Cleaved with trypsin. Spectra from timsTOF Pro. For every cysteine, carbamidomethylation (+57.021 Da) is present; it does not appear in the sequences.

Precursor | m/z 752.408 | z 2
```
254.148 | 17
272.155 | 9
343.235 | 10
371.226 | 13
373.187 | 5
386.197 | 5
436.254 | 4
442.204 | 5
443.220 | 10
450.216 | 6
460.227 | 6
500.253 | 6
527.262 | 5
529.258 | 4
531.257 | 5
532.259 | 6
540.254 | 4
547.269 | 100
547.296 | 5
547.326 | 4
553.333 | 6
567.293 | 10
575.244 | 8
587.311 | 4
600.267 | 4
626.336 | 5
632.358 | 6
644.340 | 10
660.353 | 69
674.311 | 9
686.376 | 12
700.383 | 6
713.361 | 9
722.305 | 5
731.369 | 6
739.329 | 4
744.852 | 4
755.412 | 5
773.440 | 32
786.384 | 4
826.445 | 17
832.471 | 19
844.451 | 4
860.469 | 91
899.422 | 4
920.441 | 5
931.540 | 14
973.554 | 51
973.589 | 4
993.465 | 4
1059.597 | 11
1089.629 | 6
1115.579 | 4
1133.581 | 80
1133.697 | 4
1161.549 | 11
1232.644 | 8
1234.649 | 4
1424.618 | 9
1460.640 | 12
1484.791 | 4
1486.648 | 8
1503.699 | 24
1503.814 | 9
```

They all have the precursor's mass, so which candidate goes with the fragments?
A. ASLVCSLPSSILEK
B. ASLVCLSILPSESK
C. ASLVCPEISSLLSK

B
Matched b and y ions: 10 for A, 15 for B and 7 for C.

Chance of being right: 99%
Labelled peaks:
b_3-H2O: 254.148
b_3: 272.155
a_4: 343.235
b_4: 371.226
LVC internal: 373.187
y_4: 450.216
y_5-H2O: 529.258
b_5: 531.257
y_5: 547.269
y_10++: 567.293
b_6-H2O: 626.336
b_6: 644.340
y_6: 660.353
b_7-H2O: 713.361
b_7: 731.369
y_7: 773.440
b_8-H2O: 826.445
b_8: 844.451
y_8: 860.469
y_9: 973.554
y_10-H2O: 1115.579
y_10: 1133.581
y_11: 1232.644